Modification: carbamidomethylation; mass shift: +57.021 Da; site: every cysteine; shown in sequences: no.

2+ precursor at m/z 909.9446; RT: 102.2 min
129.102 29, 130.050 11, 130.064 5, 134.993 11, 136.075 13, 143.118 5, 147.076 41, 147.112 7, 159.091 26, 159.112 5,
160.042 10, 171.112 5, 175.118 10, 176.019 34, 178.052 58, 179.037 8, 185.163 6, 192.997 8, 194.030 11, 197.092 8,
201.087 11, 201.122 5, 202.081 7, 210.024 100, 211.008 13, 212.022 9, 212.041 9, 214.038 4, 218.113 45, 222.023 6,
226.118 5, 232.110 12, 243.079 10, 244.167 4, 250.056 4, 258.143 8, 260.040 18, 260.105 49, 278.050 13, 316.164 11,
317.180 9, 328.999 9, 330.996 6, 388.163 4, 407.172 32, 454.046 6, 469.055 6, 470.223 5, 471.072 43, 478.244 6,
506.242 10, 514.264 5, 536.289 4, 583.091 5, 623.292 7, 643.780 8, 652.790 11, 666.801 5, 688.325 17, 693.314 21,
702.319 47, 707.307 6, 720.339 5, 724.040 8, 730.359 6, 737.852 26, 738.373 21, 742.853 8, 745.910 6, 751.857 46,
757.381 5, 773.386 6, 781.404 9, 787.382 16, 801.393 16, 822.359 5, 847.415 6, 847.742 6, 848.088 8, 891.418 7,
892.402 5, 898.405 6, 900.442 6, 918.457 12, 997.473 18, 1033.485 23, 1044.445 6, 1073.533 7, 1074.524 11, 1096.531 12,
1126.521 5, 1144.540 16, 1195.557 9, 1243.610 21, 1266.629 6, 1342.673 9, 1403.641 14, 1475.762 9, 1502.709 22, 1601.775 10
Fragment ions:
147.076,y1
218.113,y2
317.180,y3
260.105,b2
407.172,b3
506.242,b4
781.404,b6
918.457,b7
1033.485,b8
623.292,b10²⁺
666.801,b11²⁺
1403.641,b12
702.319,b12²⁺
1502.709,b13
751.857,b13²⁺
1601.775,b14
801.393,b14²⁺
130.050,y1-NH3
201.087,y2-NH3
900.442,b7-H2O
693.314,b12-H2O²⁺
742.853,b13-H2O²⁺
232.110,a2
478.244,a4
258.143,int. SAV
470.223,int. PDSAV
Rank 1: VCFVKFHDPDSAVVAQ
Confidence in the match: very high, 99%
Elemental formula: C82H123N21O24S
Matched intensity: 36%
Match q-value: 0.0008
Precursor neutral mass: 1817.875 Da

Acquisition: The study covers Homo sapiens and Mus musculus. Digestion protease: trypsin. Mass spectrometer used: Q Exactive.